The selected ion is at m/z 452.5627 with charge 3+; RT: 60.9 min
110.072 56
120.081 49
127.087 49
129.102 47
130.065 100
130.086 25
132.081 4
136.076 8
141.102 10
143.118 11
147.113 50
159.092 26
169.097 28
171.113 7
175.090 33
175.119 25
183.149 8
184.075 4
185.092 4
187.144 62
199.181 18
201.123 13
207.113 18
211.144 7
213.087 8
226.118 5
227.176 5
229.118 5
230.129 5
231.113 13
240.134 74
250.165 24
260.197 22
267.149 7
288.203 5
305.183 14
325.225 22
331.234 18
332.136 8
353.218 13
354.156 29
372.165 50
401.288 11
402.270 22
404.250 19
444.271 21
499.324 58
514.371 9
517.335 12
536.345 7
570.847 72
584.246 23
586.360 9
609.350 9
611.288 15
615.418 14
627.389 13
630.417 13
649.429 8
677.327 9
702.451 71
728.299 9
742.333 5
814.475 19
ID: SFHPDWSPAAIK
Confidence: 99%
PTMs: none
Error: -0.5 ppm
Intensity explained: 43%
Cleavages seen: 8 of 11
Taxon: Solanum lycopersicum
Fragment assignments: {"147.113": "y1", "260.197": "y2", "331.234": "y3", "402.270": "y4", "499.324": "y5", "250.165": "y5++", "586.360": "y6", "372.165": "b3", "584.246": "b5", "129.102": "y1-H2O", "130.086": "y1-NH3", "354.156": "b3-H2O", "207.113": "a2", "240.134": "PAA internal", "353.218": "PAAI internal", "110.072": "immonium H", "120.081": "immonium F", "159.092": "immonium W"}

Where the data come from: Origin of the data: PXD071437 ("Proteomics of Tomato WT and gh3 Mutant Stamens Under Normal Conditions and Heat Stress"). The sample comes from Solanum lycopersicum. Sample conditions: strain: Micro-Tom; material: stamens from 10 mm floral buds. Proteins were cut into peptides with trypsin. The instrument used was Q Exactive.